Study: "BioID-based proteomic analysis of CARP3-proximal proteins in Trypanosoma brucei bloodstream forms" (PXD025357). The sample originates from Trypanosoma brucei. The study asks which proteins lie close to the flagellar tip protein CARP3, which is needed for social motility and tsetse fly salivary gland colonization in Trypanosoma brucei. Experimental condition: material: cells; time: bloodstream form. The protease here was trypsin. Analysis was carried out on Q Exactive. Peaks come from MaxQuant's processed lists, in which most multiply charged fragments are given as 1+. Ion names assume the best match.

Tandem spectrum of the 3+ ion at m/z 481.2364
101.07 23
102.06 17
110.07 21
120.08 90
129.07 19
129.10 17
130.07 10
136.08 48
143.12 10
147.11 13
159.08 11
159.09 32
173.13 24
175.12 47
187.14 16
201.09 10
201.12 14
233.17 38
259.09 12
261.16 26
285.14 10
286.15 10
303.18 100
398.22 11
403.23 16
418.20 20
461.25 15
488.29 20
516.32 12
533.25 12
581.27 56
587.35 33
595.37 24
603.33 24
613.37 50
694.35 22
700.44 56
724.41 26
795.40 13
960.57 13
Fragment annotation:
| m/z | ion |
|---|---|
| 175.12 | y1 |
| 303.18 | y2 |
| 418.20 | y3 |
| 581.27 | y4 |
| 694.35 | y5 |
| 795.40 | y6 |
| 129.07 | b2 |
| 286.15 | y2-17 |
| 101.07 | a2 |
| 201.09 | int. AE |
| 233.17 | int. FL-28 |
| 259.09 | int. EE |
| 261.16 | int. FL |
| 102.06 | imm. E |
| 120.08 | imm. F |
| 136.08 | imm. Y |
Potential peptides:
1) GAEEFLTLYDQR [0.99]
Monoisotopic mass: 1440.6885 Da
Precursor error: -0.8 ppm
Cleavages seen: 7 of 11
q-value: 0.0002
From protein: DM10 domain-containing protein (Tb11.47.0006, Q387A9)
Protein positions: 655-666
Species: Trypanosoma brucei
Precursor neutral mass: 1440.687 Da
Residues whose order the peaks leave open: G1-A2, E3-L6